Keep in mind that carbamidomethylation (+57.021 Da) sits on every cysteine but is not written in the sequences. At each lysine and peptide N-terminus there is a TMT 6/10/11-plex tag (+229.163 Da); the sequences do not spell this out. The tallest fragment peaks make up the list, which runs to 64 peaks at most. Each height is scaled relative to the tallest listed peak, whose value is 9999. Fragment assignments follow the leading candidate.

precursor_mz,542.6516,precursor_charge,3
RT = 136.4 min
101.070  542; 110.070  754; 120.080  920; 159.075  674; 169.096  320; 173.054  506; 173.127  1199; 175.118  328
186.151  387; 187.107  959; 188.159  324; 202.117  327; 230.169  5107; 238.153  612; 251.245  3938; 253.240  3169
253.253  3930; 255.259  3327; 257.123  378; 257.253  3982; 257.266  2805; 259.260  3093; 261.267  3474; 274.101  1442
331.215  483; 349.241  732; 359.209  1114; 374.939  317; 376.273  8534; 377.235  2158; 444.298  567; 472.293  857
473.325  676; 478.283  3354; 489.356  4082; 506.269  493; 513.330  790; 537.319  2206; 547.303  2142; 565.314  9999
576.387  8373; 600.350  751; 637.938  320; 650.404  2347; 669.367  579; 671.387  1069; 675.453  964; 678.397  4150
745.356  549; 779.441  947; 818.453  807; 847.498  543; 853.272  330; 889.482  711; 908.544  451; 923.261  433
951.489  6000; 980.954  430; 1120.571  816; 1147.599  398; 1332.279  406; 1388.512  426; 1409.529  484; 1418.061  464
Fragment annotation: [(376.273, "y1 +K"), (489.356, "y2 +L"), (576.387, "y3 +S"), (675.453, "y4 +V"), (847.498, "y6 +GD"), (377.235, "b1 +F"), (478.283, "b2 +T"), (565.314, "b3 +S"), (678.397, "b4 +L"), (779.441, "b5 +T"), (951.489, "b7 +GD"), (547.303, "b3-H2O"), (818.453, "b6-H2O"), (349.241, "a1"), (537.319, "a3"), (650.404, "a4"), (159.075, "internal-TG"), (169.096, "internal-VS-H2O"), (173.054, "internal-GD"), (187.107, "internal-VS"), (274.101, "internal-TGD"), (120.080, "Imm-F"), (230.169, "cleaved tag")]
Candidate: FTSLTGDVSLK (high, 99%)
PTMs: only the fixed ones; Precursor error: -6.9 ppm; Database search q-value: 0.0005; Neutral mass: 1624.933 Da

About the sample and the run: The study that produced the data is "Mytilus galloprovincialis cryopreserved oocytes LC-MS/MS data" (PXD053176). Species sampled: Mytilus galloprovincialis. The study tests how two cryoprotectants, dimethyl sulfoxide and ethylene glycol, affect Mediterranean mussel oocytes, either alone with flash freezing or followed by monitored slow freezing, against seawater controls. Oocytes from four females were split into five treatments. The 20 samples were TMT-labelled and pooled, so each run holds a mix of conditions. The sample: material: oocytes; multiplexed conditions: seawater control, DMSO 1.5 M, ethylene glycol 1.5 M, each cryoprotectant with flash freezing or monitored slow freezing; fraction: 7. Proteins were digested with trypsin. The data come from LTQ Orbitrap Elite.